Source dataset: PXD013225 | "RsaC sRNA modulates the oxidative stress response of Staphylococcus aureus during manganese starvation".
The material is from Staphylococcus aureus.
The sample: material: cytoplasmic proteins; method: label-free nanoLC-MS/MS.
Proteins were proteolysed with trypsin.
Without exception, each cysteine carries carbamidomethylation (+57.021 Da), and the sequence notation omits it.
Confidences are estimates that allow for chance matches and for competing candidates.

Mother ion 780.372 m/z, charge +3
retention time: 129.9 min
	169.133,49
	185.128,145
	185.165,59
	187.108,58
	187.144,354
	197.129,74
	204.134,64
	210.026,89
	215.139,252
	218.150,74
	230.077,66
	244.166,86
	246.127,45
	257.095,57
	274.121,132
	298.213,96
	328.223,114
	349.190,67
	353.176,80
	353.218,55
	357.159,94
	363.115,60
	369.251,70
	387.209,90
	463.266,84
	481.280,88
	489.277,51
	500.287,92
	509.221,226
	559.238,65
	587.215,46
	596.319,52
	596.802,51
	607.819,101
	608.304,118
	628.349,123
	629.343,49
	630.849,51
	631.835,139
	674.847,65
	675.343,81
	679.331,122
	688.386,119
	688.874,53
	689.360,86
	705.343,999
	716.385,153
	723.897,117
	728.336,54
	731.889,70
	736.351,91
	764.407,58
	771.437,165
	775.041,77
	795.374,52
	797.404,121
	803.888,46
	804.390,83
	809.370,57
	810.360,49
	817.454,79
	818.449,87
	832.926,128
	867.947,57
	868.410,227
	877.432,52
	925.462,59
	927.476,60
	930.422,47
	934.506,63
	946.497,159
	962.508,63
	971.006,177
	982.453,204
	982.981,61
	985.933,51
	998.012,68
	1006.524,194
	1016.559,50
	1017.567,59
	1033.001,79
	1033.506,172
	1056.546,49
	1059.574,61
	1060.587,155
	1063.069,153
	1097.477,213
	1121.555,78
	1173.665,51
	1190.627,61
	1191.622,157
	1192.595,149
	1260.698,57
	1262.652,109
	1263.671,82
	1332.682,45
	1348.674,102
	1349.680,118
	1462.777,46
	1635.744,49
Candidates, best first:
1. (pyro)-QLKQFKENGWDNYPVCMAK (prob. 99%)
Molecular formula: C105H155N27O30S2
Intensity explained: 30%
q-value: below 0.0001
Protein match: Formate--tetrahydrofolate ligase (fhs, Q99TD2)
Neutral mass: 2338.094 Da
Fragment assignments: 218.150 y2, 349.190 y3, 509.221 y4, 705.343 y6, 353.176 y6^2, 868.410 y7, 982.453 y8, 1097.477 y9, 353.218 b3, 481.280 b4, 628.349 b5, 1056.546 b9, 679.331 b11^2, 736.351 b12^2, 463.266 b4-H2O, 809.370 b13-NH3^2, 197.129 a2, 357.159 int(PVC), 363.115 int(CMA), 559.238 int(PVCMA)